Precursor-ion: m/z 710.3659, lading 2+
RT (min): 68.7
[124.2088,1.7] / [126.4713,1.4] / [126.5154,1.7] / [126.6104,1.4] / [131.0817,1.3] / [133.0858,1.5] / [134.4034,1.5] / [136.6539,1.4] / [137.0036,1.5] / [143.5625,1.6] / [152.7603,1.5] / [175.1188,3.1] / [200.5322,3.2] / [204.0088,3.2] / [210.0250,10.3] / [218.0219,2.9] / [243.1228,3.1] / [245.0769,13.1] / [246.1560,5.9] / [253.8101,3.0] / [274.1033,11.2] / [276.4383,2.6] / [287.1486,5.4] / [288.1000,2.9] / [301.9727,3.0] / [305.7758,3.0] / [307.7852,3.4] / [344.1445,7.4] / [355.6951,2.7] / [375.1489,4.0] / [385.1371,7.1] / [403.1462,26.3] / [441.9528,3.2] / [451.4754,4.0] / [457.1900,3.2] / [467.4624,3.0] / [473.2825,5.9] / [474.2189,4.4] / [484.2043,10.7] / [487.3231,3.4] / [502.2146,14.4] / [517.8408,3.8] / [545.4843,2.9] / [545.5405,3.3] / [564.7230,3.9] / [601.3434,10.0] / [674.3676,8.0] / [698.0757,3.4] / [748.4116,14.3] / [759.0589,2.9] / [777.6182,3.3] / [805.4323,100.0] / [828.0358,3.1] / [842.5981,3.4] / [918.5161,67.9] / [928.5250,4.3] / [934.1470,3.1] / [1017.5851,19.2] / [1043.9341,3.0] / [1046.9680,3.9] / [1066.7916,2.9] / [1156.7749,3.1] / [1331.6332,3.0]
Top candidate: SADEVLGFQNIAR, 0.99
Chemical formula: C61H98N18O21; Monoisotopic mass: 1418.7154 Da; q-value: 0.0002; Source protein: histidine kinase (cbdbA385, A0A916KLW0); Location: 109-121; Protein's organism: Dehalococcoides mccartyi
Fragment annotation:
131.0817 a2
175.1188 y1
245.0769 DE internal
246.1560 y2
274.1033 b3
344.1445 DEV internal
375.1489 a4
385.1371 b4-H2O
403.1462 b4
473.2825 y4
474.2189 a5
484.2043 b5-H2O
502.2146 b5
601.3434 y5
748.4116 y6
805.4323 y7
918.5161 y8
1017.5851 y9

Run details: The origin of the sample is Dehalococcoides mccartyi CBDB1. Sample details: strain: CBDB1; material: cells; medium: carbonate-buffered synthetic medium with acetate, hydrogen and 1,2,3-trichlorobenzene. The proteins had been digested by trypsin.